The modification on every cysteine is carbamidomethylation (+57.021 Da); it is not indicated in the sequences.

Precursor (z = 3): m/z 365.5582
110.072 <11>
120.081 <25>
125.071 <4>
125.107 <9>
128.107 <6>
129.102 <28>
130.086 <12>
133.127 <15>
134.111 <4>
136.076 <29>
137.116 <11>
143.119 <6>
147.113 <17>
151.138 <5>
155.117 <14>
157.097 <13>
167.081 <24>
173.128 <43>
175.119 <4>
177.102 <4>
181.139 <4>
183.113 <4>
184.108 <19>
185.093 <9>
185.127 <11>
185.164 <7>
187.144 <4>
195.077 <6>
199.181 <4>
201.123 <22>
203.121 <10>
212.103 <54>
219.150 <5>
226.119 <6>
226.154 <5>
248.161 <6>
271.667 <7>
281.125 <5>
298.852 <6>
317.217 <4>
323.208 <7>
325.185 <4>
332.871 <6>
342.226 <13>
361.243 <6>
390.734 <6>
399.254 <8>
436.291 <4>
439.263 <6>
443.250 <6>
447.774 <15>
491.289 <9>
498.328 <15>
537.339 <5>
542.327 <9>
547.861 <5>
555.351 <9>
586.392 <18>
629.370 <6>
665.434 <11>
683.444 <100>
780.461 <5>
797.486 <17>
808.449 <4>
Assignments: y1-H2O (129.10), y1-NH3 (130.09), y1 (147.11), int(SP-CO) (157.10), int(SP-H2O) (167.08), a2 (173.13), b2-H2O (183.11), int(PN-CO) (184.11), int(SP) (185.09), b2 (201.12), int(PN) (212.10), int(PK) (226.15), y2 (248.16), y8^3+ (298.85), int(PPK) (323.21), y6^2+ (342.23), y3 (361.24), y7-NH3^2+ (390.73), int(PPKL) (436.29), y8-NH3^2+ (439.26), y8^2+ (447.77), y9^2+ (491.29), int(PPKLT) (537.34), y5 (586.39), y6-H2O (665.43), y6 (683.44), y7-NH3 (780.46), y7 (797.49)
Ranked matches:
* LSPNPPKLTK - secure, 99%
Elemental formula: C50H87N13O14; Calculated monoisotopic mass: 1093.6495 Da; Error: +2.9 ppm; Backbone bonds with an ion: 8 of 9; Protein's organism: Homo sapiens; Order not fixed by the main ion series: P6-K7

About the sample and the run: The sample originates from Homo sapiens. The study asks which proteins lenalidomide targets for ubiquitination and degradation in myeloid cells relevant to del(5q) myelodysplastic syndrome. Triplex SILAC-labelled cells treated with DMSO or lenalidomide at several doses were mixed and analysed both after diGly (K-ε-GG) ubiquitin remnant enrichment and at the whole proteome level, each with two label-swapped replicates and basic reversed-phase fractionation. Enzyme used for proteolysis: trypsin. Tandem mass spectra were obtained by HCD.